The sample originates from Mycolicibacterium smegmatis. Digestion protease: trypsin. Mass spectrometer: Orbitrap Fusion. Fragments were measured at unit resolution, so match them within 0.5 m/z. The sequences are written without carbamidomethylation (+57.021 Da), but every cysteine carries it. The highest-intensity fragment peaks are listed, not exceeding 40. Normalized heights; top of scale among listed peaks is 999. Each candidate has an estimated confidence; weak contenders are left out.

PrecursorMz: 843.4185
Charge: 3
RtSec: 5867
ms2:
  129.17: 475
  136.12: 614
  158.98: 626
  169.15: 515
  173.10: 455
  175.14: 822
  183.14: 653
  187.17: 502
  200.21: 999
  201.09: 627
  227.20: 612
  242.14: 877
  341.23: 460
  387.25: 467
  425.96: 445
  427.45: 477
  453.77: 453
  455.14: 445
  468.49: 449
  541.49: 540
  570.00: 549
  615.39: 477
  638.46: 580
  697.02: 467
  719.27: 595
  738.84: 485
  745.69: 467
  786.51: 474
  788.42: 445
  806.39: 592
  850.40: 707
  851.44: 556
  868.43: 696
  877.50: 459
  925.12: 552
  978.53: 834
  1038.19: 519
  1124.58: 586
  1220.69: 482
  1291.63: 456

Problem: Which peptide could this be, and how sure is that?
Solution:
#1 THDVNSTLQQIAELTASGCDIVR: 99%

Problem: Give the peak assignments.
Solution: 175.14 (y1); 227.20 (b4²⁺); 387.25 (y3); 719.27 (y6 or b13²⁺); 806.39 (y7); 850.40 (b8-H2O); 868.43 (b8); 877.50 (y8); 978.53 (y9); 1124.58 (b10); 1220.69 (y11); 1291.63 (y12)

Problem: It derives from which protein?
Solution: 4-hydroxy-3-methylbut-2-en-1-yl diphosphate synthase (flavodoxin) (ispG, I7G6W8), residues 48 to 70.

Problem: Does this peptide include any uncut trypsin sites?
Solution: None present.